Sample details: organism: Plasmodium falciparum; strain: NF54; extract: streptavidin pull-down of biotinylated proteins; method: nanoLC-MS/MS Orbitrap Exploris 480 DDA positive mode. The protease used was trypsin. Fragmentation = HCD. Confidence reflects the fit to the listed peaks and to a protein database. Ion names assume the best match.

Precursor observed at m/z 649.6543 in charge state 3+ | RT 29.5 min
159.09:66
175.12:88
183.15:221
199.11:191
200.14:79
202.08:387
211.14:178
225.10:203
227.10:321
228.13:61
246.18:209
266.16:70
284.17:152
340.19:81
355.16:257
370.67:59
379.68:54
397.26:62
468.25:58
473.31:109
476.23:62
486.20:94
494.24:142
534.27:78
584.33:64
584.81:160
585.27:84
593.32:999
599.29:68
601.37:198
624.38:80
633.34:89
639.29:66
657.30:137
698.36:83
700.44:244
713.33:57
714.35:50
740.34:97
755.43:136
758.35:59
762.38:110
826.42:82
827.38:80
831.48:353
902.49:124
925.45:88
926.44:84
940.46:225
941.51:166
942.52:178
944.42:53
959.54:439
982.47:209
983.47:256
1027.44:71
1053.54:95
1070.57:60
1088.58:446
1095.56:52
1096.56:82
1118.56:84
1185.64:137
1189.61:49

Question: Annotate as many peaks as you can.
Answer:
225.10	b2
266.16	y2-H2O
284.17	y2
370.67	b7-H2O++
379.68	b7++
397.26	y3
476.23	b5-H2O
494.24	b5
624.38	y5
639.29	b6-H2O
657.30	b6
740.34	b7-H2O
755.43	y6
758.35	b7
902.49	y7
944.42	b9
1118.56	y9
1189.61	y10

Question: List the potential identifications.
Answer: HSPTAYTADTFMQVIHK [99%]
Probably mixed in: LPEQMVQNIVK/2 at m/z 649.86, with b2 211.14, y2 246.18, b3 340.19, b4 468.25, y4 473.31, b5 599.29, y5 601.37, b6 698.36, y6 700.44, b7 826.42, y7 831.48, b8 940.46, y8 959.54, b9 1053.54, y9 1088.58